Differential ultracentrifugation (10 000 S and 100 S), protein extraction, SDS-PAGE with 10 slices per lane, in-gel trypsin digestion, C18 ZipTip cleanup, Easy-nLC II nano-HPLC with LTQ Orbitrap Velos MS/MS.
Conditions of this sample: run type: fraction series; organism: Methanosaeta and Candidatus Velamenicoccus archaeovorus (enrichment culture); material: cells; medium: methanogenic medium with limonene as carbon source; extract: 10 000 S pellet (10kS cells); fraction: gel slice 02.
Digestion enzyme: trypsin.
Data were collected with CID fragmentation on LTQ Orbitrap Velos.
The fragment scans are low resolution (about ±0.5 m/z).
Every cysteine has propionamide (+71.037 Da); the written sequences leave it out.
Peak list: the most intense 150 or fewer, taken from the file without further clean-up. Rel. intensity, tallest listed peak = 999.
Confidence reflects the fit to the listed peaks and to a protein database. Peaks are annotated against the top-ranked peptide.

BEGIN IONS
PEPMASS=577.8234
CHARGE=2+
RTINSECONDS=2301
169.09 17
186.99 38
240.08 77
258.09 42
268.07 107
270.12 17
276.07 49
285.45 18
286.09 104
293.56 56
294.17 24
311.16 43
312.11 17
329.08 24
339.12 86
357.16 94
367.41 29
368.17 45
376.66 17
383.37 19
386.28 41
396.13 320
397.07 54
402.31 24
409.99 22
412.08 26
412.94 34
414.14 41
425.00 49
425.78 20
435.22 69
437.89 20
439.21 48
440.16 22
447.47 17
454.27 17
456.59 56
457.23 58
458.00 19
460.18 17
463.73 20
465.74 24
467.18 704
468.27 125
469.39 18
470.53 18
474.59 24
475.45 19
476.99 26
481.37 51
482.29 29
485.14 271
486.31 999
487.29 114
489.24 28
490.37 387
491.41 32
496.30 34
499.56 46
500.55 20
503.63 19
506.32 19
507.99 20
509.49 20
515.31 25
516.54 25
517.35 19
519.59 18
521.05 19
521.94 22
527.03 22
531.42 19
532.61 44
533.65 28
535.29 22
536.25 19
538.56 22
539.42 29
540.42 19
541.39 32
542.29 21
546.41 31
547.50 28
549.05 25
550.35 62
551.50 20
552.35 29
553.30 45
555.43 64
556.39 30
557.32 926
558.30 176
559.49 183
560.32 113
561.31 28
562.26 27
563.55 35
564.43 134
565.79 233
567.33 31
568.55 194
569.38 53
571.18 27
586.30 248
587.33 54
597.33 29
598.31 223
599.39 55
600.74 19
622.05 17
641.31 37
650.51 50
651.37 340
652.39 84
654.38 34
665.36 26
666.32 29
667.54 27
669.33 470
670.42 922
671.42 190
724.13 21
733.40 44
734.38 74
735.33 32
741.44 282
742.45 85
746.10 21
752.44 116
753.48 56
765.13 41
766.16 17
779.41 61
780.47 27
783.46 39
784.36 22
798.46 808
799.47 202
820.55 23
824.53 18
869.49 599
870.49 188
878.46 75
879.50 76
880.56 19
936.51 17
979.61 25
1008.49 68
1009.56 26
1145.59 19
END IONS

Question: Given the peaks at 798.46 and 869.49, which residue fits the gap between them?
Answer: Gap of 71.03 observed, consistent with residue mass 71.04 for alanine (A).

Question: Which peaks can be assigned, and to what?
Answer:
m/z 186.99: b2+
m/z 268.07: b3-H2O+
m/z 276.07: y2+
m/z 286.09: b3+
m/z 339.12: b4-H2O+
m/z 357.16: b4+
m/z 386.28: a5+
m/z 396.13: b5-H2O+
m/z 397.07: b5-H2O+ isotope
m/z 414.14: b5+
m/z 467.18: b6-H2O+
m/z 485.14: b6+
m/z 486.31: y4+
m/z 487.29: y4+ isotope
m/z 557.32: y5+
m/z 558.30: y5+ isotope
m/z 598.31: b7+
m/z 599.39: b7+ isotope
m/z 651.37: b8-H2O+
m/z 669.33: b8+
m/z 670.42: y6+
m/z 671.42: y6+ isotope
m/z 741.44: y7+
m/z 742.45: y7+ isotope
m/z 798.46: y8+
m/z 799.47: y8+ isotope
m/z 869.49: y9+
m/z 870.49: y9+ isotope
m/z 879.50: b10+
m/z 880.56: b10+ isotope
m/z 1008.49: b11+
m/z 1009.56: b11+ isotope

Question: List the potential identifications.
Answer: EGVAGALAPIEK
Estimated probability: 0.99
Alternative assignments: none in contention

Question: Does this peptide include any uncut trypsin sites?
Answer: No site was missed.

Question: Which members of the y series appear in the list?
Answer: y2, y4, y5, y6, y7, y8 and y9.